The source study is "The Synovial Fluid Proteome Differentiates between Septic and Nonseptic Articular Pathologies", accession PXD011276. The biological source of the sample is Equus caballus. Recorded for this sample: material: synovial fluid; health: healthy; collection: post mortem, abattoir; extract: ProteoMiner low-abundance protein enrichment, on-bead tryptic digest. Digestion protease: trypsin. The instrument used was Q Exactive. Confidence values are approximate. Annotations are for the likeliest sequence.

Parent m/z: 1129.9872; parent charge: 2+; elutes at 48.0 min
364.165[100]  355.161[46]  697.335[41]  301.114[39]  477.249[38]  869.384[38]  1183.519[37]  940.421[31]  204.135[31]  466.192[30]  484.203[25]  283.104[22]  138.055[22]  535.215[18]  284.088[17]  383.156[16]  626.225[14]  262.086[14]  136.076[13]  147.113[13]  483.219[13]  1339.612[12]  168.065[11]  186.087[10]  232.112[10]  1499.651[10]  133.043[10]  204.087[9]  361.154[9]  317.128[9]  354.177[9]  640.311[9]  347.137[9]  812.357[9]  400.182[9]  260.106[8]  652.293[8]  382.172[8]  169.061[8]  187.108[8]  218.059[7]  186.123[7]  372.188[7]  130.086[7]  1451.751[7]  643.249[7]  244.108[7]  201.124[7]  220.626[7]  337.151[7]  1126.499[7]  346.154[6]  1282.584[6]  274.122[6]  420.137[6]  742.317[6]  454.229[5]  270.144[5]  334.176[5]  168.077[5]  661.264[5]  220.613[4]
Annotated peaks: 147.113: y1 +K | 204.135: y2 +G | 364.165: y3 +C[+57.0215] | 477.249: y4 +I | 640.311: y5 +Y | 697.335: y6 +G | 812.357: y7 +D | 869.384: y8 +G | 940.421: y9 +A | 1126.499: y10 +W | 1183.519: y11 +G | 1282.584: y12 +V | 1339.612: y13 +G | 1499.651: y14 +C[+57.0215] | 186.087: b2 +QG | 301.114: b3 +D | 400.182: b4 +V | 661.264: b6 +TC[+57.0215] | 130.086: y1-NH3 | 186.123: y2-H2O | 187.108: y2-NH3 | 346.154: y3-H2O | 347.137: y3-NH3 | 168.077: b2-H2O | 169.061: b2-NH3 | 283.104: b3-H2O | 284.088: b3-NH3 | 382.172: b4-H2O | 383.156: b4-NH3 | 483.219: b5-H2O | 484.203: b5-NH3 | 643.249: b6-H2O | 742.317: b7-H2O | 372.188: a4 | 201.124: internal VT | 218.059: internal C[+57.0215]G | 232.112: internal C[+57.0215]V-CO | 244.108: internal GW | 260.106: internal C[+57.0215]V | 262.086: internal TC[+57.0215] | 274.122: internal IC[+57.0215] | 317.128: internal VC[+57.0215]G | 334.176: internal GYI | 361.154: internal VTC[+57.0215] | 420.137: internal C[+57.0215]VC[+57.0215] | 133.043: imm. C(cam) | 136.076: imm. Y
Peptide matches:
#1 QGDVTC[+57.0215]VC[+57.0215]GVGWAGDGYIC[+57.0215]GK, near certain
Modifications: carbamidomethylation on C6, carbamidomethylation on C8 and carbamidomethylation on C19 | Share of listed intensity explained: 78% | Backbone bonds with an ion: 18 of 20 | From protein: Thrombospondin-4 (THBS4, F7E0P3) | Residues: 443-463 | Order not fixed by the main ion series: Q1-G2, T5-C6